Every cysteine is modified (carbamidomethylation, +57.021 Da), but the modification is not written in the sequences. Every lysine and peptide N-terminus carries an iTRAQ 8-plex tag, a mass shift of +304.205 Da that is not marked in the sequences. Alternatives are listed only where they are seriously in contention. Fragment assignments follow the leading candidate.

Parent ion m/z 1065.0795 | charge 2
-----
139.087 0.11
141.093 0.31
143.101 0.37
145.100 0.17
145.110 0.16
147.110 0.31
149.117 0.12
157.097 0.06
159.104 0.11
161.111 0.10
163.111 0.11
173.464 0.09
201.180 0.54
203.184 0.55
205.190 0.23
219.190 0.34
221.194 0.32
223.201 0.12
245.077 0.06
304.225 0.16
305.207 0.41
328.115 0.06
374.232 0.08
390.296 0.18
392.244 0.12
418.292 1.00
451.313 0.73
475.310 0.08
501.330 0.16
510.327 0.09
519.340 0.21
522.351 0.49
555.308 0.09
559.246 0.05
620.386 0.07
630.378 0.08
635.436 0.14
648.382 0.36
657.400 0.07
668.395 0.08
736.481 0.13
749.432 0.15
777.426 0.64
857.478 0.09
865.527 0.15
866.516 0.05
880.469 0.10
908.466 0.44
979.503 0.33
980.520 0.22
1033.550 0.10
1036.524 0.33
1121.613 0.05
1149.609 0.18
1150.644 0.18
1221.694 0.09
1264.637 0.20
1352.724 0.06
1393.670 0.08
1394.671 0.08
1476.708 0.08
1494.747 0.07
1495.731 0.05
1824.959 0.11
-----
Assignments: [(245.077, "internal-DE"), (390.296, "a1"), (418.292, "b1"), (451.313, "y1"), (501.330, "b2-H2O"), (519.340, "b2"), (522.351, "y2"), (620.386, "a3"), (630.378, "b3-H2O"), (635.436, "y3"), (648.382, "b3"), (736.481, "y4"), (749.432, "a4"), (777.426, "b4"), (865.527, "y5"), (880.469, "a5"), (908.466, "b5"), (979.503, "b6"), (1036.524, "b7"), (1121.613, "a8"), (1149.609, "b8"), (1150.644, "y8"), (1221.694, "y9"), (1264.637, "b9"), (1352.724, "y10"), (1393.670, "b10"), (1394.671, "b10 isotope"), (1476.708, "b11-H2O"), (1494.747, "b11")]
Peptide: LTEEMAGLDETIAK
Certainty: 99%
Molecular formula: C78[13C]14H157N21[15N]2O31S
Precursor mass error: -4.8 ppm
Explained intensity: 53%
Bonds covered: 13 of 13
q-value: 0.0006
Precursor neutral mass: 2128.144 Da
Termini: one end was not made by the enzyme
Residues whose order the peaks leave open: none

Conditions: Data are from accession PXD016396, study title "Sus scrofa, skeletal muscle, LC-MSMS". The origin of the sample is Sus scrofa domesticus. The sample: run type: fraction series; strain: Duroc x Landrace x Large White crossbred; material: longissimus dorsi skeletal muscle; multiplexed diets: control (1.31% lysine), lysine deficiency (0.83% lysine), lysine rescue, pooled reference; fraction: 8. Enzyme used for proteolysis: trypsin. Peptides were fragmented with HCD and the spectra were recorded on Orbitrap Fusion.